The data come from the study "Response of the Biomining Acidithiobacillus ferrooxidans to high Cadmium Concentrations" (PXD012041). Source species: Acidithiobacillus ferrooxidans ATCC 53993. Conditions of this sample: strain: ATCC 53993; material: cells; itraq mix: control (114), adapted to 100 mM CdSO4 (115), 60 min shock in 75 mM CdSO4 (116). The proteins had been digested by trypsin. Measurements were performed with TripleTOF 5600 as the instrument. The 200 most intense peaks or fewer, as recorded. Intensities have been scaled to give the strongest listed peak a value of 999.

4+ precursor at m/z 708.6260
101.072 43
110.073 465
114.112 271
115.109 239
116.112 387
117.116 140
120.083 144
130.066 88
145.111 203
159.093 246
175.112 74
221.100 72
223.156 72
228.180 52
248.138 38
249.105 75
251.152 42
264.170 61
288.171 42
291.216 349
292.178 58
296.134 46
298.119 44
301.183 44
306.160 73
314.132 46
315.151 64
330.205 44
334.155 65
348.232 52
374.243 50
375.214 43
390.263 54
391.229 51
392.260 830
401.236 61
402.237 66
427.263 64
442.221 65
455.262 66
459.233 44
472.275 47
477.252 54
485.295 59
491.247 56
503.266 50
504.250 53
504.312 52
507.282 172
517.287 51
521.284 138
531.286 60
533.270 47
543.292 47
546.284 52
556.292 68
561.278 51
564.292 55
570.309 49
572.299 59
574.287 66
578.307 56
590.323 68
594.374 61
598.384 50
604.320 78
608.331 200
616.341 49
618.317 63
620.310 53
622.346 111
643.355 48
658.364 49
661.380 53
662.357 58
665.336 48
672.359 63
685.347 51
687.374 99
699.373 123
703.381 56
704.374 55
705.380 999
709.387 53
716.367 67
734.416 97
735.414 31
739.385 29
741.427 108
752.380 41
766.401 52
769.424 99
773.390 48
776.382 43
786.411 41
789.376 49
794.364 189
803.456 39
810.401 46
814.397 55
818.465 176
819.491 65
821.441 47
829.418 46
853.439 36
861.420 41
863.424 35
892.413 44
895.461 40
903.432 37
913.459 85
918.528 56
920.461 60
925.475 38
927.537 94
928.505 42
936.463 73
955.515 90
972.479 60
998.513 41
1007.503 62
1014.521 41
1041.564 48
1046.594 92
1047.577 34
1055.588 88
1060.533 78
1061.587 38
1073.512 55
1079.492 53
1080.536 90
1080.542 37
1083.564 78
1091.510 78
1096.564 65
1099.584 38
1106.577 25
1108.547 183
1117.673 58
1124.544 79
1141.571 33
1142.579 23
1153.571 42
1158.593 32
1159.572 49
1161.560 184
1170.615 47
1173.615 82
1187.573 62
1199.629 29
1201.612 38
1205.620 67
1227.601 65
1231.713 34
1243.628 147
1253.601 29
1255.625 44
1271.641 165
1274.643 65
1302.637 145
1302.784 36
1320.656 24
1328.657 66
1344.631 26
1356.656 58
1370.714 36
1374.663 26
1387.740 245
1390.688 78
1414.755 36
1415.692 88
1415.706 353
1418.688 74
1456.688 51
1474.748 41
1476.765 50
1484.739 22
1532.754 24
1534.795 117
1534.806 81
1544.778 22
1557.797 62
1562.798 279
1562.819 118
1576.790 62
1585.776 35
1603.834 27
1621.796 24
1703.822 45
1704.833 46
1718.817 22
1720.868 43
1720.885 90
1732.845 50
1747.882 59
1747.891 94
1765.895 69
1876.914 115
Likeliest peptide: [+144.1021]-FTQTGDGRTPPIFWQHLPTDTK[+144.1021]
Confidence: almost certain
Runners-up: none
Modified residues: an iTRAQ 4-plex tag on the N-terminus and an iTRAQ 4-plex tag on K22
Chemical formula: C124[13C]6H195N33[15N]2O36
Mass error: +3.6 ppm
Intensity explained: 48%
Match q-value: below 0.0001
Neutral mass: 2830.475 Da
Order not fixed by the main ion series: T2-Q3, T4-D6, G7-R8
Peak annotations:
imm H 110.073
reporter 114.112
reporter 115.109
reporter 116.112
reporter 117.116
imm F 120.083
imm W 159.093
y_1 291.216
b_1 292.178
int. FW-28 306.160
int. PTD 314.132
int. FW 334.155
y_2-18 374.243
b_2-18 375.214
y_2 392.260
int. PPIF 455.262
b_3-18 503.266
b_8^2 504.250
y_3 507.282
b_3 521.284
y_4-18 590.323
b_4-18 604.320
y_4 608.331
y_5-18 687.374
b_12-18^2 699.373
precursor-17^4 704.374
y_5 705.380
b_13-17^2 773.390
b_6 794.364
y_6 818.465
y_7 955.515
b_16-18^2 998.513
b_8 1007.503
a_9 1080.542
y_8 1083.564
b_9-17 1091.510
y_18-18^2 1096.564
b_9 1108.547
b_10-18 1187.573
b_10 1205.620
b_11 1302.637
a_12 1387.740
b_12 1415.706
a_13 1534.806
b_13-18 1544.778
b_13 1562.798
b_15 1876.914